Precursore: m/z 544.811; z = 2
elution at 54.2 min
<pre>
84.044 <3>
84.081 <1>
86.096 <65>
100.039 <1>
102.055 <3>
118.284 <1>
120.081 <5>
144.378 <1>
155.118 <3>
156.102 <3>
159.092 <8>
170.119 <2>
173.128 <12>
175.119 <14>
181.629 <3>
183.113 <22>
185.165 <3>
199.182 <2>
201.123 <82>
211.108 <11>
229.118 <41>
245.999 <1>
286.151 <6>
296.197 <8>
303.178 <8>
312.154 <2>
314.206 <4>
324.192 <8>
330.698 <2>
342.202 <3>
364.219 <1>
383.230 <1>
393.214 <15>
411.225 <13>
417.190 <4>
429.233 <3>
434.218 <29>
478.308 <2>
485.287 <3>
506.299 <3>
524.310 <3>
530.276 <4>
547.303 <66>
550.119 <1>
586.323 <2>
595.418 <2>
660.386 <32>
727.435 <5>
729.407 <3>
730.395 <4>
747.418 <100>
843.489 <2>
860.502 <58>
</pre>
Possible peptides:
1) EVISILMQR	high, 99%
Mods: none | Molecular formula: C47H85N13O14S | Backbone bonds with an ion: 7 of 8 | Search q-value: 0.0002 | Measured neutral mass: 1087.607 Da | Residues the ladder does not order: E1-V2
What each peak is:
Imm-E-H2O: 84.044
Imm-L/I: 86.096
a1: 102.055
y1: 175.119
a2: 201.123
b2-H2O: 211.108
b2: 229.118
y2-NH3: 286.151
y2: 303.178
a3: 314.206
b3-H2O: 324.192
y5++: 330.698
b3: 342.202
b4-H2O: 411.225
y3-NH3: 417.190
b4: 429.233
y3: 434.218
b5-H2O: 524.310
y4-NH3: 530.276
y4: 547.303
y5: 660.386
y6-H2O: 729.407
y6-NH3: 730.395
y6: 747.418
y7: 860.502

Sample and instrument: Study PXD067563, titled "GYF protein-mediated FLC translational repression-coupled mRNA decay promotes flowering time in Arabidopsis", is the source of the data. Species: Arabidopsis thaliana. Sample conditions: material: seedlings; time: 1 week old; genotype: wild type; treatment: GFP-Trap pull-down; extract: GFP-Trap immunoprecipitate, on-bead digest. Protease used: trypsin. Spectra from Orbitrap Eclipse, fragmentation method HCD.